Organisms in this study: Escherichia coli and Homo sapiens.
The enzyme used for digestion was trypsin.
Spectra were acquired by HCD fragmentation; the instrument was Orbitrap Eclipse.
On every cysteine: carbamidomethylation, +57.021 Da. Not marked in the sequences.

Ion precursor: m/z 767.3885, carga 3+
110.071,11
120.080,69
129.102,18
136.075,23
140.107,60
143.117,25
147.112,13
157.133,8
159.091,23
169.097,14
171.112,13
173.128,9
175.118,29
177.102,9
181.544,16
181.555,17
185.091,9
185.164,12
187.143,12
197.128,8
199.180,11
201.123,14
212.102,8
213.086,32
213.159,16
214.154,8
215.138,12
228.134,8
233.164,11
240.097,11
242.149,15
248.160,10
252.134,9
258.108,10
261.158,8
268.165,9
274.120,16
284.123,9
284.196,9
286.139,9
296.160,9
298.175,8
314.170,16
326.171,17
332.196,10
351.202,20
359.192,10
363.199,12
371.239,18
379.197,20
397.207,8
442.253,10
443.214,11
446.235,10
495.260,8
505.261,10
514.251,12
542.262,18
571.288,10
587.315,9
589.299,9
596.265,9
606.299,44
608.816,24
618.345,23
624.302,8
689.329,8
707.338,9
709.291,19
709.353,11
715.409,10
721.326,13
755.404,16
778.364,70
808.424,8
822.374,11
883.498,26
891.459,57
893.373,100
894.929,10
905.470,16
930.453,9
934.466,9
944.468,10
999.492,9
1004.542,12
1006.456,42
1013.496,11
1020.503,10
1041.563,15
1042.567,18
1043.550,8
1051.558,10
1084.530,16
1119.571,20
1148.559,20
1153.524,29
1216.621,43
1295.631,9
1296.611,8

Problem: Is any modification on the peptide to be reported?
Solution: Yes, it bears propionylation on K6.

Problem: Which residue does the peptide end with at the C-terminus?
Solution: Lysine, symbol K.

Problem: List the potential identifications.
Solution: GLDWVK(prop)EEAPDILCLQETK
Conf.: good, 90%

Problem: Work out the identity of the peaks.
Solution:
147.112 → y1
248.160 → y2
505.261 → y4
618.345 → y5
891.459 → y7
446.235 → y7++
1004.542 → y8
1119.571 → y9
1216.621 → y10
608.816 → y10++
171.112 → b2
286.139 → b3
571.288 → b5
755.404 → b6
1013.496 → b8
1084.530 → b9
1296.611 → b11
129.102 → y1-H2O
359.192 → y3-H2O
999.492 → y16-NH3++
143.117 → a2
284.123 → internal APD
326.171 → internal PDI
397.207 → internal APDI
443.214 → internal K(prop)EE
514.251 → internal K(prop)EEA
159.091 → W immonium

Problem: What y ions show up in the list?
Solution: y1, y2, y4, y5, y7, y8, y9 and y10.

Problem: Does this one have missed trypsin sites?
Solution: There are none.

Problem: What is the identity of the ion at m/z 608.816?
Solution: For m/z 608.816, the assignment is y10++: the last 10 residues (PDILCLQETK), charge 2+.

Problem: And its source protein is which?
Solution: DNA repair nuclease/redox regulator APEX1 (APEX1, P27695, Homo sapiens), residues 80 to 98.